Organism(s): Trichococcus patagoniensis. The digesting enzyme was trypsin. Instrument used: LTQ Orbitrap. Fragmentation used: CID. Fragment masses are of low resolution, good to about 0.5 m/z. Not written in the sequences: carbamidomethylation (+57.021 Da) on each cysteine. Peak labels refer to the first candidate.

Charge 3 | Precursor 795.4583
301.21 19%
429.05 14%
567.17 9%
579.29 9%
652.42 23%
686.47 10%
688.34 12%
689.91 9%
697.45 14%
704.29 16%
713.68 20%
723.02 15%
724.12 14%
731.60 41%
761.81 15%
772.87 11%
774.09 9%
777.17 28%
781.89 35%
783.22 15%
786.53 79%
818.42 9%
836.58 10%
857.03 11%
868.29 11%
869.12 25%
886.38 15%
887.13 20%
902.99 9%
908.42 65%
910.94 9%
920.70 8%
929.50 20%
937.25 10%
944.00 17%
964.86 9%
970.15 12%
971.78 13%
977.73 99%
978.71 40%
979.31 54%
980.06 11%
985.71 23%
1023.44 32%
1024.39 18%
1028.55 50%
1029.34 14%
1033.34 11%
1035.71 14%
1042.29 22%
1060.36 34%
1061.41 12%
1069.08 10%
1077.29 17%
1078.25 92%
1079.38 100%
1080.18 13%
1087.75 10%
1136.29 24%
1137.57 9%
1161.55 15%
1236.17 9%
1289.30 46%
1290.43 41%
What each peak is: y3 (301.21), y12^2 (688.34), y16^2 (908.42), y17^2 (944.00), y18^2 (979.31), y20^2 (1079.38), y21^2 (1136.29), b17^2 (929.50), b17-18^2 (920.70)
Best hit: IISIAAPESQLEKTYNVIIPGK (confidence 99%)
Modified residues: none
Matched intensity: 21%
Bond coverage: 8 of 21
Protein's organism: Trichococcus patagoniensis
Measured neutral mass: 2383.353 Da
Residues the ladder does not order: S3-I4, P7-Q10, L11-V17, P20-K22